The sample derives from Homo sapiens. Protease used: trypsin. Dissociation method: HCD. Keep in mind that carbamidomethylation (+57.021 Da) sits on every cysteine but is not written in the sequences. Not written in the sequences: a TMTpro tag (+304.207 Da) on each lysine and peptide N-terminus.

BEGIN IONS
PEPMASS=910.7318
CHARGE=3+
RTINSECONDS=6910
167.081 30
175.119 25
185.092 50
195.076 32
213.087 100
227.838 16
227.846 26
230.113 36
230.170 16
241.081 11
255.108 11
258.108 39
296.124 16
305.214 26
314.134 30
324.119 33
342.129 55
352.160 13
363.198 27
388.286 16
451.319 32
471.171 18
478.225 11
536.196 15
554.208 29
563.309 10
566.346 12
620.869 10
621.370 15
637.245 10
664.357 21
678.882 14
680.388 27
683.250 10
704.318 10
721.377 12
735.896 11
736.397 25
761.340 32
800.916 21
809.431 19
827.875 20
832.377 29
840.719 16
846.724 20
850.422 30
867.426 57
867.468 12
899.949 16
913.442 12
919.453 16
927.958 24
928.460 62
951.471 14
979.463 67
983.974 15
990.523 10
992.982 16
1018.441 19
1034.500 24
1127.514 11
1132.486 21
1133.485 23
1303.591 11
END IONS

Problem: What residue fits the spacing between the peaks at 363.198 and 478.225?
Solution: The residue matching the gap of 115.027 is aspartate (D), residue mass 115.027.

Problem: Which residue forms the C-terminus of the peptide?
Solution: The residue is arginine (R).

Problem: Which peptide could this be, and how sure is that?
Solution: SGGGTGEEPGS[+79.9663]QGLNGEAGPEDSTR
P(correct): 0.99

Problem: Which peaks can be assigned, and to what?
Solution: 175.119 is y1 | 258.108 is int. GEA | 305.214 is cleaved tag | 324.119 is int. PED-H2O | 342.129 is int. PED | 363.198 is y3 | 478.225 is y4 | 563.309 is b4 | 664.357 is b5 | 704.318 is y6 | 721.377 is b6 | 761.340 is y7 | 832.377 is y8 | 850.422 is b7 | 951.471 is a8 | 979.463 is b8 | 1018.441 is y10 | 1132.486 is y11 | 1133.485 is y11 isotope

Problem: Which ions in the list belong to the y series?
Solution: y1, y3, y4, y6, y7, y8, y10 and y11.

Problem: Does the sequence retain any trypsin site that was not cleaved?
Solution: No.